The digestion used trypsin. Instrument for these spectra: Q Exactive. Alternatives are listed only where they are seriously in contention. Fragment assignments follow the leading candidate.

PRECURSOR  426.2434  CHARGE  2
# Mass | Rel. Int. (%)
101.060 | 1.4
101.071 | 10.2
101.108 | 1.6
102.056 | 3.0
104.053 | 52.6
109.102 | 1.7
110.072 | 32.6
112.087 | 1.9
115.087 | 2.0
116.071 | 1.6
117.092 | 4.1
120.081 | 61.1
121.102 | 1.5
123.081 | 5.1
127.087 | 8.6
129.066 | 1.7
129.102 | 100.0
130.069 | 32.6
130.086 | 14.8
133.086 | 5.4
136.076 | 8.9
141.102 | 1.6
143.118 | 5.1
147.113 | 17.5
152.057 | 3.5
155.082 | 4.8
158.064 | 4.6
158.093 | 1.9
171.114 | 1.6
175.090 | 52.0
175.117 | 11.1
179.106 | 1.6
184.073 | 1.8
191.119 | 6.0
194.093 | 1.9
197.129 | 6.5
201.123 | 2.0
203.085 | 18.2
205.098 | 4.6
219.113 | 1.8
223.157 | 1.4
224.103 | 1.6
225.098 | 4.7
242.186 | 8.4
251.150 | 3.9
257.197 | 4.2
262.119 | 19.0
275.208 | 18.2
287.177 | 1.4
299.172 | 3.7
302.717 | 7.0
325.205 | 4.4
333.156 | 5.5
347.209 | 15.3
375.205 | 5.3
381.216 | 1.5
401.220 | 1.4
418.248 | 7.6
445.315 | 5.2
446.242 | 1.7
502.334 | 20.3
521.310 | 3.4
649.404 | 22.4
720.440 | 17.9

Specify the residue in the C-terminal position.
K = lysine.

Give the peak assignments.
147.113 y1; 275.208 y2; 445.315 y4; 502.334 y5; 649.404 y6; 325.205 y6²⁺; 720.440 y7; 203.085 b2; 129.102 y1-H2O; 130.086 y1-NH3; 257.197 y2-H2O; 175.090 a2; 143.118 internal GL-CO; 171.114 internal GL; 191.119 internal AF-CO; 205.098 internal FG; 219.113 internal AF; 242.186 internal LK; 262.119 internal FGG; 333.156 internal AFGG; 375.205 internal FGGL; 101.108 imm. K; 104.053 imm. M; 120.081 imm. F

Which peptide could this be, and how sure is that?
MAFGGLKK (firm)

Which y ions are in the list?
y1, y2, y4, y5, y6 and y7.

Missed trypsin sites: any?
Number missed: 1, directly after K7.

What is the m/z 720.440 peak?
For m/z 720.440, the assignment is y7: the last 7 residues (AFGGLKK), charge 1+.